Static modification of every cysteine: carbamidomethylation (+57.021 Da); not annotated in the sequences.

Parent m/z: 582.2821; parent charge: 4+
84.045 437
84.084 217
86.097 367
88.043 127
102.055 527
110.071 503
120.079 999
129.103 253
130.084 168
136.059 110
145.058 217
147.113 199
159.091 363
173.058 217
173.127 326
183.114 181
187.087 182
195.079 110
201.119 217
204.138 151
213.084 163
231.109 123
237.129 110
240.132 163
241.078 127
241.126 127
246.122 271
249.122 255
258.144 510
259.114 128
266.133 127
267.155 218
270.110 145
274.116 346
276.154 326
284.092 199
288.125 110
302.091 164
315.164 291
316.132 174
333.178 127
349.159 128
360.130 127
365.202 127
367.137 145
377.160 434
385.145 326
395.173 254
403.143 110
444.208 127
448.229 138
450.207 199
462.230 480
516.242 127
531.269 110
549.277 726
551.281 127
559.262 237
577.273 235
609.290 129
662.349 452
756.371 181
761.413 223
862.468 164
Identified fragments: 147.113 -> y1 | 204.138 -> y2 | 333.178 -> y3 | 462.230 -> y4 | 609.290 -> y5 | 756.371 -> y6 | 395.173 -> b3 | 129.103 -> y1-18 | 130.084 -> y1-17 | 315.164 -> y3-18 | 444.208 -> y4-18 | 241.078 -> b2-17 | 377.160 -> b3-18 | 577.273 -> b5-18 | 102.055 -> a1 | 365.202 -> QHV internal | 84.045 -> imm E-18 | 84.084 -> imm K-17 | 86.097 -> imm L/I | 110.071 -> imm H | 120.079 -> imm F
Proposed sequence: EQHVTIPSHQVNAEFFEEGK
Match probability: 90%
PTMs: none; Elemental formula: C103H152N28O34; Calculated monoisotopic mass: 2325.1026 Da; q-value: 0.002; Observed mass: 2325.099 Da

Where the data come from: Digestion of the proteins employed trypsin.